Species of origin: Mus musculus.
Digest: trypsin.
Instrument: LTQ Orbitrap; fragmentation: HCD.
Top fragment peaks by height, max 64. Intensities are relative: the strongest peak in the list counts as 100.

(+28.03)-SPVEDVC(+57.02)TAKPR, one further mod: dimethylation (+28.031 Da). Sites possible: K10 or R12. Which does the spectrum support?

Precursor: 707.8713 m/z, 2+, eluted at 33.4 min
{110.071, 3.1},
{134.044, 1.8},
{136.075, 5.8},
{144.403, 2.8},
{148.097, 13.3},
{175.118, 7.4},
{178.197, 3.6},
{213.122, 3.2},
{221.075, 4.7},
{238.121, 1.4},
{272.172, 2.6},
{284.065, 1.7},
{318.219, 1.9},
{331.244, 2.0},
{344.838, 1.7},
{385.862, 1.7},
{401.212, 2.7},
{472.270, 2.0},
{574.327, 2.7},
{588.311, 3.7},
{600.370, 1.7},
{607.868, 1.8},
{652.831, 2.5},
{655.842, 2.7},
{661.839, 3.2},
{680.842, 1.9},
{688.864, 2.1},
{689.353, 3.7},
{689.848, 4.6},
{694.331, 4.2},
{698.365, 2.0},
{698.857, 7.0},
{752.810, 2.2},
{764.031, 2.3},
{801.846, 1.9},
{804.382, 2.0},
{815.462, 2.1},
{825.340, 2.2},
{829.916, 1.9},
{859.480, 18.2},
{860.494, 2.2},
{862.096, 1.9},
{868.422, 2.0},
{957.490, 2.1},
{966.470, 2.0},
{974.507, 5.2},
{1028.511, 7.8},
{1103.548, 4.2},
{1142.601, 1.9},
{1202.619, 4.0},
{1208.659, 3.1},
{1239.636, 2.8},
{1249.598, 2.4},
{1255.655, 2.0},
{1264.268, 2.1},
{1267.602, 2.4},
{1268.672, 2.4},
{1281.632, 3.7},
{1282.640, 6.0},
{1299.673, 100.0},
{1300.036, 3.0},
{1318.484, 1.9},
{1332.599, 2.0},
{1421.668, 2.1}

The peptide is (+28.03)-SPVEDVC(+57.02)TAK(+28.03)PR; the site is K10. A fit to y1+ at 175.118 and y2+ at 272.172 is obtained with K10 and not with R12.

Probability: 90%
Interpreted peaks:
mz,ion
175.118,y1+
272.172,y2+
859.480,y7+
974.507,y8+
1103.548,y9+
1202.619,y10+
1299.673,y11+
213.122,b2+
957.490,y8-NH3+
1282.640,y11-NH3+
698.857,precursor-H2O++